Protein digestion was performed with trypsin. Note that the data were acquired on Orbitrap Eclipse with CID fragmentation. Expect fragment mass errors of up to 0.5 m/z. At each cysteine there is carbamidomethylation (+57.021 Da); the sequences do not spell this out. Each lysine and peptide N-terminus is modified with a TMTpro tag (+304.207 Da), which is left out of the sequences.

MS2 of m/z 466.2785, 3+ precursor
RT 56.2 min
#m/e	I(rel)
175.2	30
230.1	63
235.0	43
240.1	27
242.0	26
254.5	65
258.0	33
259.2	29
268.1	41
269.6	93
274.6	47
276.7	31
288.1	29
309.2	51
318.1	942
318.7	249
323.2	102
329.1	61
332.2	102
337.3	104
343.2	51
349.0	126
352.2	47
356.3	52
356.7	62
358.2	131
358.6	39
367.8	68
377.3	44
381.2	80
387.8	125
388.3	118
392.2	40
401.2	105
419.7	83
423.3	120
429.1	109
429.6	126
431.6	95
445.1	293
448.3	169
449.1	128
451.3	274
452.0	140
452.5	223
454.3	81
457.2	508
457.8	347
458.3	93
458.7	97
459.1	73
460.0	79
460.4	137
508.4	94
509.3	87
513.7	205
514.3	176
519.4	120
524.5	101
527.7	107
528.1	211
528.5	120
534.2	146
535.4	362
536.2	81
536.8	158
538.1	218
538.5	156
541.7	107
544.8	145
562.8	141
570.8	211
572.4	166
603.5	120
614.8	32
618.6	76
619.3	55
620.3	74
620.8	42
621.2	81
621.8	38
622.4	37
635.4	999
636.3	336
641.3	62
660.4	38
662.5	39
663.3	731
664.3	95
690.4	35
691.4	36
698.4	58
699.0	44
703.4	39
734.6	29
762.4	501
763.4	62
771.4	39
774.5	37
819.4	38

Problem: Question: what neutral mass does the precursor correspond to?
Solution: The m/z less the proton mass (1.00728), all multiplied by 3, is 1395.814 Da.

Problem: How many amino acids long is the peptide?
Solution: Its length is 9 residues.

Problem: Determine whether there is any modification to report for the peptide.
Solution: Negative.

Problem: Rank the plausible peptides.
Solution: TEQVPHLLR (confidence 99%)

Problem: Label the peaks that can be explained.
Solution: 175.2 (y1), 269.6 (y4^2), 318.1 (y5^2), 367.8 (y6^2), 401.2 (y3), 431.6 (y7^2), 460.4 (precursor-H2O^3), 535.4 (b2), 536.2 (b2 M+1), 635.4 (y5 or a3), 663.3 (b3), 664.3 (b3 M+1), 762.4 (b4), 763.4 (b4 M+1)

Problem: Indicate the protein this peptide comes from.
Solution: Malonyl CoA-acyl carrier protein transacylase (KY5_7336, A0A291QLK1), residues 6521 to 6529.

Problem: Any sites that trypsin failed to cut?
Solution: The peptide contains none.

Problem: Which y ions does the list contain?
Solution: y1, y3, y4, y5, y6 and y7.

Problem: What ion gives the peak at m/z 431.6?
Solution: The identity of the m/z 431.6 peak is y7^2: the last 7 residues (QVPHLLR), charge 2+.